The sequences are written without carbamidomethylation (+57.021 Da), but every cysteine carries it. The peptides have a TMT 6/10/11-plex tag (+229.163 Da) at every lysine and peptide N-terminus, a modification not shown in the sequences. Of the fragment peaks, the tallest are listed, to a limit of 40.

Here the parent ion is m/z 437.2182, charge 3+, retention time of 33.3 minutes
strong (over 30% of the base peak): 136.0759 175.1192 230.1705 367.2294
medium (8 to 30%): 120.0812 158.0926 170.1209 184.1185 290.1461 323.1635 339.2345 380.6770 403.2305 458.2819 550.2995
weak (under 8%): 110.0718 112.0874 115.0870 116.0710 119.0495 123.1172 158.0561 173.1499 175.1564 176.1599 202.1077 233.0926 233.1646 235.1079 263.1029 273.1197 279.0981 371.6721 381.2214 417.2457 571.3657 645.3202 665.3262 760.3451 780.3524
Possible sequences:
1) HYDDFLDR, probability 99%
Modified residues: only the fixed ones
Molecular formula: C56[13C]4H85N14[15N]O18
Monoisotopic mass: 1308.6302 Da
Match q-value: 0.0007
Observed mass: 1308.633 Da
Residues the ladder does not order: none
Fragment assignments: 110.0718 -> imm. H | 112.0874 -> imm. R-NH3 | 120.0812 -> imm. F | 136.0759 -> imm. Y | 158.0926 -> y1-NH3 | 175.1192 -> y1 | 184.1185 -> b1²⁺ | 230.1705 -> tag ion | 235.1079 -> int(DF-CO) | 263.1029 -> int(DF) | 273.1197 -> y2-NH3 | 279.0981 -> int(YD) | 290.1461 -> y2 | 323.1635 -> b3²⁺ | 339.2345 -> a1 | 367.2294 -> b1 | 371.6721 -> b4-H2O²⁺ | 380.6770 -> b4²⁺ | 403.2305 -> y3 | 550.2995 -> y4 | 645.3202 -> b3 | 665.3262 -> y5 | 760.3451 -> b4 | 780.3524 -> y6

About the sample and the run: The sample was sourced from Mus musculus. Conditions of this sample: strain: C57BL/6 background; material: tibialis anterior muscle; health: mixed: healthy and Duchenne muscular dystrophy models; multiplexed genotypes: wild type, mdx, mdx52 (3 mice each); fraction: IEF fraction 40. Peptides were generated by digestion with trypsin. Acquisition details: instrument Q Exactive, fragmentation HCD.